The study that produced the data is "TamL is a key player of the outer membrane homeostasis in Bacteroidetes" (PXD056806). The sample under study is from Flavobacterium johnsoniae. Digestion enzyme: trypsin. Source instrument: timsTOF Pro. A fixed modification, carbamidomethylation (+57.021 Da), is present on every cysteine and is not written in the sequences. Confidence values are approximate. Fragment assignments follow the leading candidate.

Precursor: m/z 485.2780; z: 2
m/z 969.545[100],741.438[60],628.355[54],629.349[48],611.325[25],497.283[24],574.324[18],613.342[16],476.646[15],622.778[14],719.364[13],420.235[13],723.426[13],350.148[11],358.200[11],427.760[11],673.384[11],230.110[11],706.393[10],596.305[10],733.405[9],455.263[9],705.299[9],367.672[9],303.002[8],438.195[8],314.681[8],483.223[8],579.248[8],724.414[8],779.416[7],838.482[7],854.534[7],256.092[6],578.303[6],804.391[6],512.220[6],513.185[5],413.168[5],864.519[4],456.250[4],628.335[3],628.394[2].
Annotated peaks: y6 at 741.438, y5 at 628.355, y5-17 at 611.325, y4-17 at 497.283, y7^2 at 427.760, y5^2 at 314.681, y6-17 at 724.414, y7 at 854.534, b4 at 456.250
Best candidate: DLINRPNK (confidence 95%)
Chemical formula: C41H72N14O13
Mass error: +1.2 ppm
Share of listed intensity explained: 31%
Backbone bonds with an ion: 4 of 7
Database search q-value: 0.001
Measured neutral mass: 968.541 Da